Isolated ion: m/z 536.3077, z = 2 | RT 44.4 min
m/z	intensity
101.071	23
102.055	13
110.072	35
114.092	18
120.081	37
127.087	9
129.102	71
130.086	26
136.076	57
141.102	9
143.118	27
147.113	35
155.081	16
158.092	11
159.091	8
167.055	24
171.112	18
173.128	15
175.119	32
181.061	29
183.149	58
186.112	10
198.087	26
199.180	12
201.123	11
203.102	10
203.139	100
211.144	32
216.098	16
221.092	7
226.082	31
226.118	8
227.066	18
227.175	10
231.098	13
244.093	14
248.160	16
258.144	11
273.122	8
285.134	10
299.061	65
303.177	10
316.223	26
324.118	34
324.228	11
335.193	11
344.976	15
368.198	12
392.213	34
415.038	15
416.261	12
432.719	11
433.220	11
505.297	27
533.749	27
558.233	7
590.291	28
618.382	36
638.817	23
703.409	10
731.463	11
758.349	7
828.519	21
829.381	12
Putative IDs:
- QDPLLIGSTK [high, 99%]
Modified residues: none
Formula: C47H82N12O16
Theoretical neutral mass: 1070.5972 Da
Matched intensity: 32%
Protein: Fatty acid synthase (FASN, F7DDN1)
Location: 395-404
Residues the ladder does not order: Q1-D2
Explained peaks:
101.07,a1
129.10,y1-18
130.09,y1-17
147.11,y1
216.10,a2
226.08,b2-18
227.07,b2-17
244.09,b2
248.16,y2
258.14,int(IGS)
324.12,b3-17
324.23,int(PLL)
335.19,y3
392.21,y4
505.30,y5
618.38,y6
731.46,y7
828.52,y8

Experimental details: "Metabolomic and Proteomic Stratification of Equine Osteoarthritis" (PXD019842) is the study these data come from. Sampled organism(s): Equus caballus. Recorded for this sample: material: synovial fluid; extract: ProteoMiner depleted. Digestion protease: trypsin. Mass spectrometer: Q Exactive.